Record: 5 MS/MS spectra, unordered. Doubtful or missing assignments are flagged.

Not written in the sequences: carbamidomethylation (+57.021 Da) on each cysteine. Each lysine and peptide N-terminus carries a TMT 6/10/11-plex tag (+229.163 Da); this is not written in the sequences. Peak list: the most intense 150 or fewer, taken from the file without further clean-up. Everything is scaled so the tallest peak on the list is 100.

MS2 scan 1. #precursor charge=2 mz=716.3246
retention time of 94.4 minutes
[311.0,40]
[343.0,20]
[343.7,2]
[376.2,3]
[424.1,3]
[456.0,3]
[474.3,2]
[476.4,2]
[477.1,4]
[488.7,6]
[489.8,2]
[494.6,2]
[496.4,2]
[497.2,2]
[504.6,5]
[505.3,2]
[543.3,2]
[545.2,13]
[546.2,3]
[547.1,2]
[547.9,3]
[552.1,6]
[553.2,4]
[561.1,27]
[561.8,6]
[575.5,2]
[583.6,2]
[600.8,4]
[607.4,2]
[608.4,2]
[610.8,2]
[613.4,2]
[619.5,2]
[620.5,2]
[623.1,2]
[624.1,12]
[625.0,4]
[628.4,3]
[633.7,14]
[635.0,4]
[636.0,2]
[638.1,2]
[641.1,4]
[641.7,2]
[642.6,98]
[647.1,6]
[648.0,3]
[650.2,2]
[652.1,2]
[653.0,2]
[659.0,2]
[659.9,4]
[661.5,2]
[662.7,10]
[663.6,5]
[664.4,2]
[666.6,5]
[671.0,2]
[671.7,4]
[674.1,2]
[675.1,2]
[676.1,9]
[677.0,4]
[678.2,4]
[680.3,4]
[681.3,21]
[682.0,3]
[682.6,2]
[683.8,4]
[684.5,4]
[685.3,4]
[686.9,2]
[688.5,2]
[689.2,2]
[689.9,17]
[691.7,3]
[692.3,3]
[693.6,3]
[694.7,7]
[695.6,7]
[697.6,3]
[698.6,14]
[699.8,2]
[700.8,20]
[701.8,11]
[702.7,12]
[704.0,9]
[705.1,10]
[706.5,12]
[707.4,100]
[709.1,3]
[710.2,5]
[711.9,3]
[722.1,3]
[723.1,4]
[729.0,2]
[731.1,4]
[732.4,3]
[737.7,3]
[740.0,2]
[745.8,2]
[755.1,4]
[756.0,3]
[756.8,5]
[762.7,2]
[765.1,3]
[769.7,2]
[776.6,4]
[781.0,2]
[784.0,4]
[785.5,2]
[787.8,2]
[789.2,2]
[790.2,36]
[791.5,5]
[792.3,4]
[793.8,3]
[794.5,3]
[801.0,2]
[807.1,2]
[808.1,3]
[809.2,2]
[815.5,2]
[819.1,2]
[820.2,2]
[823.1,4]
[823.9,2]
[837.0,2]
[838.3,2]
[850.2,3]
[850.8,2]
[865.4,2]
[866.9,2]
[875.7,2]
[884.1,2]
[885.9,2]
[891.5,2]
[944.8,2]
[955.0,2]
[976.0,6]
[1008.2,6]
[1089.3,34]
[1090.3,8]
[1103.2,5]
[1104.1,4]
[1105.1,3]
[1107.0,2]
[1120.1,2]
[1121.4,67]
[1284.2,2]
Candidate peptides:
1. SCAQNW[Dioxidation]IYE | 90%
Modified residues: dioxidation on W6
Chemical formula: C59[13C]4H91N14[15N]O21S
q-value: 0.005
Residues the ladder does not order: S1-C2, A3-Q4, Y8-E9
Annotated peaks: [(311.0, "y2"), (424.1, "y3"), (477.1, "b2"), (676.1, "b4"), (790.2, "b5"), (1121.4, "b7"), (624.1, "y4-H2O"), (707.4, "parent-H2O++"), (625.0, "y4-H2O isotope"), (677.0, "b4 isotope")]

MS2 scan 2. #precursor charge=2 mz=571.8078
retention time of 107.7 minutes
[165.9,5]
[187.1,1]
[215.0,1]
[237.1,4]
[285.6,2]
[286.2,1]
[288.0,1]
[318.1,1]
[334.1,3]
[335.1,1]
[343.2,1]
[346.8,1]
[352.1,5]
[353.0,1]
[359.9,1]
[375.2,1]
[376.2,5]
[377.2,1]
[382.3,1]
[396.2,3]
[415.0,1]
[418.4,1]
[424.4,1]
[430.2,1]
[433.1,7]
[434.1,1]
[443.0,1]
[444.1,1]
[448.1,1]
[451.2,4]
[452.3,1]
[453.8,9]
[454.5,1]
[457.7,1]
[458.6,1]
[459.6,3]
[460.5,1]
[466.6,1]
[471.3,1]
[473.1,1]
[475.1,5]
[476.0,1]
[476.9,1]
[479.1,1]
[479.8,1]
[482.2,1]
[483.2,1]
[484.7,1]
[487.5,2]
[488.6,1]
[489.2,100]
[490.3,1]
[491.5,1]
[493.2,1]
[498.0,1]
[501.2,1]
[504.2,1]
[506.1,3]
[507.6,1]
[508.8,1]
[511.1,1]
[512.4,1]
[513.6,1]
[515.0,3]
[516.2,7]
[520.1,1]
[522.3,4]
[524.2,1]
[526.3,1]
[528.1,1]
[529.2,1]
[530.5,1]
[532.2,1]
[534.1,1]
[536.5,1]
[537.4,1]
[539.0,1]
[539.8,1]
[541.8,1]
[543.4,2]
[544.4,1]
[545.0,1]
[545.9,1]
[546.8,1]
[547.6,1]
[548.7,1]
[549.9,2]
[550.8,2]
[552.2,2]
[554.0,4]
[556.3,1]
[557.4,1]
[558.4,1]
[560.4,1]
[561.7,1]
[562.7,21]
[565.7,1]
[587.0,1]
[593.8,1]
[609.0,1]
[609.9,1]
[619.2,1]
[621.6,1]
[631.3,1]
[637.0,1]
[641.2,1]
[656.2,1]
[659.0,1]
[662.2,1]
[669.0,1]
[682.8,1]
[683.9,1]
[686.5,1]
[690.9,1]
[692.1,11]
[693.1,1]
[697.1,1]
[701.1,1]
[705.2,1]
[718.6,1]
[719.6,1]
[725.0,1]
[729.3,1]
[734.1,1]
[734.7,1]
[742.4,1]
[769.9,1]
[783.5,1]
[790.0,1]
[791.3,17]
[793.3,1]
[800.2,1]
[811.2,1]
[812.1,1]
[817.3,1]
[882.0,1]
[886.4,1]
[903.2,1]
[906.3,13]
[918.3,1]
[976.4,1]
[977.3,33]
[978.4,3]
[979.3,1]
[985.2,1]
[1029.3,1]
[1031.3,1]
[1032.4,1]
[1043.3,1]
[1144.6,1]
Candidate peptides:
1. LYWVDAF | 99%
Modified residues: only the fixed ones
Chemical formula: C55[13C]4H80N9[15N]O13
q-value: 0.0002
Residues the ladder does not order: L1-Y2
Annotated peaks: [(165.9, "y1"), (237.1, "y2"), (352.1, "y3"), (451.2, "y4"), (506.1, "b2"), (692.1, "b3"), (791.3, "b4"), (906.3, "b5"), (977.3, "b6"), (334.1, "y3-H2O"), (433.1, "y4-H2O"), (489.2, "b2-NH3 or b6++"), (562.7, "parent-H2O++"), (353.0, "y3 isotope"), (434.1, "y4-H2O isotope"), (452.3, "y4 isotope"), (693.1, "b3 isotope"), (978.4, "b6 isotope")]

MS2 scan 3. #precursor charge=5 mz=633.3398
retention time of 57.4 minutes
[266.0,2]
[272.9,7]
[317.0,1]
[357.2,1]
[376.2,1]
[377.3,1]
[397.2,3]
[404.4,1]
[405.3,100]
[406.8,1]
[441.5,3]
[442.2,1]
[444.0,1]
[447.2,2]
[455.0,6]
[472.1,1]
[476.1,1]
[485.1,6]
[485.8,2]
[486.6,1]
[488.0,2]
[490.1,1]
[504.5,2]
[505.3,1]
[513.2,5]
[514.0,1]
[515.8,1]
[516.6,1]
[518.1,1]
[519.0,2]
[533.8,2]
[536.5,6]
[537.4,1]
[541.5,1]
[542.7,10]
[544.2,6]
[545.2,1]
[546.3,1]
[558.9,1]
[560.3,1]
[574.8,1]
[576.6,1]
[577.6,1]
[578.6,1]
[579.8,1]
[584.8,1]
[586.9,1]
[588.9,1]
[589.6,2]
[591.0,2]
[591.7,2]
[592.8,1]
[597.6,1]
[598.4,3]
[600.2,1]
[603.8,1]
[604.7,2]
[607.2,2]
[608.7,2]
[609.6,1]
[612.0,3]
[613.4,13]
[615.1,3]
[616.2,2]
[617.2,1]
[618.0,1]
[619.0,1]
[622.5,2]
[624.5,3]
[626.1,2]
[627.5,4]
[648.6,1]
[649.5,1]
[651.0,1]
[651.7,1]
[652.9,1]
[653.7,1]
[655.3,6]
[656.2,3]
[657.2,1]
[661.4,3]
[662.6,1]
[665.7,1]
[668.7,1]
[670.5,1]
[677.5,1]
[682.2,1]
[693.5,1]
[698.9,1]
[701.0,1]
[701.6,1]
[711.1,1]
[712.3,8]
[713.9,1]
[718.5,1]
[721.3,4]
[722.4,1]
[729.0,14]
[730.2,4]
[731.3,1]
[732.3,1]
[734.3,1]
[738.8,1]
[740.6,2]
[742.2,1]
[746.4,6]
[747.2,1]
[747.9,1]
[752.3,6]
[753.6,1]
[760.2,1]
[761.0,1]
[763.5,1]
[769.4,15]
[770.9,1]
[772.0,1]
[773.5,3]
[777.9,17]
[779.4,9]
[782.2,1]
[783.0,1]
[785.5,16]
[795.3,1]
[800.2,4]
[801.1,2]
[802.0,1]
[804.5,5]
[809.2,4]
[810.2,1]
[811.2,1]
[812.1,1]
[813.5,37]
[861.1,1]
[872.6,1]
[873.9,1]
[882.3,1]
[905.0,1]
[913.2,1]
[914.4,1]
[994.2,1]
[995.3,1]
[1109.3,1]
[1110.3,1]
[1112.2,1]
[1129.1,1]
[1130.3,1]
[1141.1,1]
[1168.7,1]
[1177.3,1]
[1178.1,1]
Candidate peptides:
1. SPAPATGASGQASELAPSTADSAVPPAPAK | 90%
Modified residues: only the fixed ones
Chemical formula: C131[13C]8H226N34[15N]2O47
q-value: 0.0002
Residues the ladder does not order: S1-A3, P4-A12, S13-L15, P17-V24, P28-K30
Annotated peaks: [(544.2, "y3"), (615.1, "y4"), (712.3, "y5"), (809.2, "y6"), (405.3, "y6++"), (485.1, "b3"), (613.4, "b12++"), (777.9, "b15++"), (813.5, "b16++"), (545.2, "y3 isotope"), (810.2, "y6 isotope")]

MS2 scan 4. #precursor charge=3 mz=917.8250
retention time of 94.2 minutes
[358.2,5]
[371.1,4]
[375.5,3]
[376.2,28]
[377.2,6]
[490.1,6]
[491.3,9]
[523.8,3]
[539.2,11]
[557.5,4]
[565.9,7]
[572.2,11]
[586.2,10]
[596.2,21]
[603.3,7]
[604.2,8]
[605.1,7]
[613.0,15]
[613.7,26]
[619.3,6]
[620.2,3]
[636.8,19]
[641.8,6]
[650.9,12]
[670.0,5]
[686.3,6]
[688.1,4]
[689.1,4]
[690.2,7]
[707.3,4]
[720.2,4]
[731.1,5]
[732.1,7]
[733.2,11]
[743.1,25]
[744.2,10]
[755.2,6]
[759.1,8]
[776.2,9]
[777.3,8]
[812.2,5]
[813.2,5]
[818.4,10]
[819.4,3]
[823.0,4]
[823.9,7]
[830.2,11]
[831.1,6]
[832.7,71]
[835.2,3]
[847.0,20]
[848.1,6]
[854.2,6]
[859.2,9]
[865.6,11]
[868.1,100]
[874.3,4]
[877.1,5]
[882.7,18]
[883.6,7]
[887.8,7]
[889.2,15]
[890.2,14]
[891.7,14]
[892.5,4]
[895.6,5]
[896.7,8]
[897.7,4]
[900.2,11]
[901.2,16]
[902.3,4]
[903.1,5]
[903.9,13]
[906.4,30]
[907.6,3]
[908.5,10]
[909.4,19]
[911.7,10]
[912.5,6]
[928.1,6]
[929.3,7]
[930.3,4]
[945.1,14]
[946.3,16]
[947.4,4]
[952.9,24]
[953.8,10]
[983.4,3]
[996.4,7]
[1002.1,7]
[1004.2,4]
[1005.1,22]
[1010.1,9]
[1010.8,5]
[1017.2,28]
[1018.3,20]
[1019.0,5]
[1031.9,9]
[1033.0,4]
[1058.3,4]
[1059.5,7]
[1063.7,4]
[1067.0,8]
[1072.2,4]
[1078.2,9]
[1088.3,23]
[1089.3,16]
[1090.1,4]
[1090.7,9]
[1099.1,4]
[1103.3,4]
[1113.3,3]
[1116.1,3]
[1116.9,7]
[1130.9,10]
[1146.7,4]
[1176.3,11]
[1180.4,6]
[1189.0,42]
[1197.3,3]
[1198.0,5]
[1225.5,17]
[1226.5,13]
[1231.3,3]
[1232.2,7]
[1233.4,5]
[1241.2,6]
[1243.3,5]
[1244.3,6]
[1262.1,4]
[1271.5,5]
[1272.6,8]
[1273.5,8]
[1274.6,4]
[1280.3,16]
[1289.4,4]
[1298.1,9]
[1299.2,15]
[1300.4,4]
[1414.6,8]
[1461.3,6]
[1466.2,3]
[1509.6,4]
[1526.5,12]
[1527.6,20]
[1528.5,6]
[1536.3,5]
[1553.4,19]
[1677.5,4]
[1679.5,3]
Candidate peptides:
1. QTIGNS[Dehydrated]CGTIGLIHAVANNQDK | 50%
2. QTIGNSCGT[Dehydrated]IGLIHAVANNQDK | 35%
The doubt is over which residue is modified.
Annotated peaks (best match): [(376.2, "y1"), (491.3, "y2"), (733.2, "y4"), (847.0, "y5"), (1017.2, "y7"), (1088.3, "y8"), (1225.5, "y9"), (1005.1, "y17++"), (1090.7, "y19++"), (572.2, "b3"), (743.1, "b5"), (812.2, "b6"), (1243.3, "b10"), (1300.4, "b11"), (650.9, "b11++"), (1526.5, "b13"), (832.7, "b14++"), (868.1, "b15++"), (952.9, "b17++"), (1010.1, "b18++"), (1130.9, "b20++"), (830.2, "y5-NH3"), (900.2, "y6-H2O"), (901.2, "y6-NH3"), (908.5, "b16-H2O++"), (911.7, "parent-H2O+++"), (377.2, "y1 isotope"), (744.2, "b5 isotope"), (831.1, "y5-NH3 isotope"), (848.1, "y5 isotope"), (902.3, "y6-NH3 isotope"), (1018.3, "y7 isotope"), (1089.3, "y8 isotope"), (1226.5, "y9 isotope")]

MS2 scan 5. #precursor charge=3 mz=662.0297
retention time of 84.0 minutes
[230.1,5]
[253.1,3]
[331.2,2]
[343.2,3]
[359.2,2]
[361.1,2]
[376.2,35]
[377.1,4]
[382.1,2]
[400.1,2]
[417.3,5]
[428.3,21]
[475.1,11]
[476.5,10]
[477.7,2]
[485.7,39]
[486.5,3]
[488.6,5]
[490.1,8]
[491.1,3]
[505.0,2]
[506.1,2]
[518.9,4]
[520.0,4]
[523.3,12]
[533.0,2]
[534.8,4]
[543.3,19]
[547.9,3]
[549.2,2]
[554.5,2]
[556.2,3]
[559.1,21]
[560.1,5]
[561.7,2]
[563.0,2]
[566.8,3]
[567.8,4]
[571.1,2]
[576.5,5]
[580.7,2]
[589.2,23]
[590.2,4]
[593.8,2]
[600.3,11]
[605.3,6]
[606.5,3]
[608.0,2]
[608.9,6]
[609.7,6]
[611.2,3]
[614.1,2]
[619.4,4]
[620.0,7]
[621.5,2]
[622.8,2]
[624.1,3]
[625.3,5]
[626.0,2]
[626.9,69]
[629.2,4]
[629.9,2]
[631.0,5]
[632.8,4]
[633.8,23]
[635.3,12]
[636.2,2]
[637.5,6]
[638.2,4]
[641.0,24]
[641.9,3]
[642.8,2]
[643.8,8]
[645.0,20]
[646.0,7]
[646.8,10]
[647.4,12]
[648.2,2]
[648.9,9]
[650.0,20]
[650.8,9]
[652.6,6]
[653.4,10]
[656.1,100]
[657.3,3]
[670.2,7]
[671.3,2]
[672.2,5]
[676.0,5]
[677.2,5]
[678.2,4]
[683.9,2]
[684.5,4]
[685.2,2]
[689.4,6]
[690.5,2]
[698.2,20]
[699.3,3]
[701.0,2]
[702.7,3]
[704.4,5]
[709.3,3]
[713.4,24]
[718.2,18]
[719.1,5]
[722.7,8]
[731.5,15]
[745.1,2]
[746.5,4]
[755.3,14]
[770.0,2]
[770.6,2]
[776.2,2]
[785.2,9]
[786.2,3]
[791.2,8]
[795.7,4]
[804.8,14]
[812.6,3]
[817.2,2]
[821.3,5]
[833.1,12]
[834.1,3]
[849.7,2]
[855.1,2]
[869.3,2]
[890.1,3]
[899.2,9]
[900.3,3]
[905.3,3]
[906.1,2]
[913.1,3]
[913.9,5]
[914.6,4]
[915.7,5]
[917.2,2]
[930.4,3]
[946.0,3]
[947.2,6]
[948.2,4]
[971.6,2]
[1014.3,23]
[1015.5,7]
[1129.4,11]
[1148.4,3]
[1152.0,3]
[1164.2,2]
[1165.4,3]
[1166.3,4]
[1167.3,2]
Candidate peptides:
1. LTDIINN[Deamidated]DHENVK | 95%
2. LTDIIN[Deamidated]NDHENVK | 5%
The doubt is over which residue is modified.
Modified residues: deamidation on N7
Chemical formula: C80[13C]8H144N20[15N]2O29
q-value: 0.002
Residues the ladder does not order: L1-D3
Annotated peaks (best match): [(376.2, "y1"), (475.1, "y2"), (589.2, "y3"), (718.2, "y4"), (428.3, "y5++"), (485.7, "y6++"), (543.3, "y7++"), (600.3, "y8++"), (713.4, "y10++"), (559.1, "b3"), (672.2, "b4"), (785.2, "b5"), (899.2, "b6"), (1014.3, "b7"), (1129.4, "b8"), (633.8, "b9++"), (698.2, "b10++"), (755.3, "b11++"), (804.8, "b12++"), (656.1, "parent-H2O+++"), (377.1, "y1 isotope"), (560.1, "b3 isotope"), (590.2, "y3 isotope"), (719.1, "y4 isotope"), (786.2, "b5 isotope"), (900.3, "b6 isotope")]

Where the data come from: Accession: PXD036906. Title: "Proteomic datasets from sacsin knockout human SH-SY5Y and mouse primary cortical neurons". Source species: Mus musculus. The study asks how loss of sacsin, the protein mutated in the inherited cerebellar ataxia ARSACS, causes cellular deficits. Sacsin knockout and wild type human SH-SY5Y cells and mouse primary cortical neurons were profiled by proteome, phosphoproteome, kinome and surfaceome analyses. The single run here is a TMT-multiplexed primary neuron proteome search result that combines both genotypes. Digestion was done with trypsin. Spectra were acquired by CID fragmentation. Fragment masses are of low resolution, good to about 0.5 m/z.